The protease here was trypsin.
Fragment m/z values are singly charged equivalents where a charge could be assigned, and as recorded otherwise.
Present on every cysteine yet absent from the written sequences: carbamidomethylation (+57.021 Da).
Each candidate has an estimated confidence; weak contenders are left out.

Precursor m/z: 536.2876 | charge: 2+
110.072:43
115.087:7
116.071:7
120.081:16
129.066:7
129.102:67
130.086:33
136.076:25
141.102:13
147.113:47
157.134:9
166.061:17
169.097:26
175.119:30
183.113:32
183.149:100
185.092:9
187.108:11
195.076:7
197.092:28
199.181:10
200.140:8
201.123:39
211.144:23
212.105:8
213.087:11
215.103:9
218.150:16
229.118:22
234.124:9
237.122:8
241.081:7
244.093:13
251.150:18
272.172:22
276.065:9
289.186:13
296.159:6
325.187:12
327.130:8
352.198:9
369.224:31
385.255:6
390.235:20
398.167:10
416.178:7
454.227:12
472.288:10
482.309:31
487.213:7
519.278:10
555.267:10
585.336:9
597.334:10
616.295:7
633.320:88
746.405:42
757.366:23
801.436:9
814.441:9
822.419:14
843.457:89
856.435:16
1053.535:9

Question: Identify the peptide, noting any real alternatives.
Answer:
1) LDPINETAAK, probability 99%

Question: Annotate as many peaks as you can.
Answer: 129.102 [y1-H2O], 130.086 [y1-NH3], 147.113 [y1], 200.140 [y2-H2O], 201.123 [a2], 218.150 [y2], 229.118 [b2], 289.186 [y3], 325.187 [int PIN], 390.235 [y4], 416.178 [int NETA], 454.227 [int PINE], 519.278 [y5], 616.295 [y6-NH3], 633.320 [y6], 746.405 [y7], 843.457 [y8]

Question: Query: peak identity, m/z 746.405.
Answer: That peak, m/z 746.405, is y7: the last 7 residues (INETAAK), charge 1+.

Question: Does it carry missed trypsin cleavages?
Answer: Missed cleavages: none.

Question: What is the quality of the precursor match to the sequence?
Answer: The m/z calculates to 536.2877, so the error is -0.1 ppm.